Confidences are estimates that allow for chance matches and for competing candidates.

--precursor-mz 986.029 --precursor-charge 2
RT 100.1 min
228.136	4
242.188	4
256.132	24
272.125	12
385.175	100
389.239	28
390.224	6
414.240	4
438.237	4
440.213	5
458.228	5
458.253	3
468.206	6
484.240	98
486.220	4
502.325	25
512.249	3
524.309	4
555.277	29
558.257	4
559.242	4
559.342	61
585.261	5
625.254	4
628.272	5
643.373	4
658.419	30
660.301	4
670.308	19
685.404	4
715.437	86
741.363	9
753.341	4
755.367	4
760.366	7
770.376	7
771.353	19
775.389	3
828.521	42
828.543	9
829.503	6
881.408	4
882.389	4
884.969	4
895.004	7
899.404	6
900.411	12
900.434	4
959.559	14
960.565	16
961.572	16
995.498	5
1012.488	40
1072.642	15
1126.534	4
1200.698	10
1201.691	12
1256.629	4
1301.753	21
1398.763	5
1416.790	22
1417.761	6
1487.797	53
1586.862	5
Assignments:
| m/z | ion |
|---|---|
| 228.136 | a3+ |
| 256.132 | b3+ |
| 272.125 | int AAE |
| 385.175 | b4+ |
| 389.239 | y3+ |
| 458.228 | int DTQL |
| 484.240 | b5+ |
| 502.325 | y4+ |
| 555.277 | b6+ |
| 559.342 | y5+ |
| 658.419 | y6+ |
| 670.308 | b7+ |
| 715.437 | y7+ |
| 753.341 | b8-H2O+ |
| 771.353 | b8+ |
| 828.521 | y8+ |
| 881.408 | b9-H2O+ |
| 882.389 | b9-NH3+ |
| 884.969 | y17-H2O++ |
| 899.404 | b9+ |
| 959.559 | y9+ |
| 960.565 | y9+ M+1 |
| 961.572 | y9+ M+2 |
| 1012.488 | b10+ |
| 1072.642 | y10+ |
| 1200.698 | y11+ |
| 1201.691 | y11+ M+1 |
| 1256.629 | b12+ |
| 1301.753 | y12+ |
| 1398.763 | y13-H2O+ |
| 1416.790 | y13+ |
| 1487.797 | y14+ |
| 1586.862 | y15+ |
Assignment: (ac)-AAAEVADTQLMLGVGLIEK
Chance of being right: 0.99
Alternative assignments: none
Theoretical neutral mass: 1970.0394 Da
Cleavages seen: 14 of 18
Neutral mass: 1970.043 Da

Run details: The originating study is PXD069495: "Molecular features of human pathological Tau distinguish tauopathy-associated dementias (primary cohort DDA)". Material from Homo sapiens was analysed. Sample details: material: cerebral cortex; clinical group: chronic traumatic encephalopathy; extract: sarkosyl-insoluble fraction. Peptides were produced with trypsin as the protease. Note that the instrument was timsTOF Pro.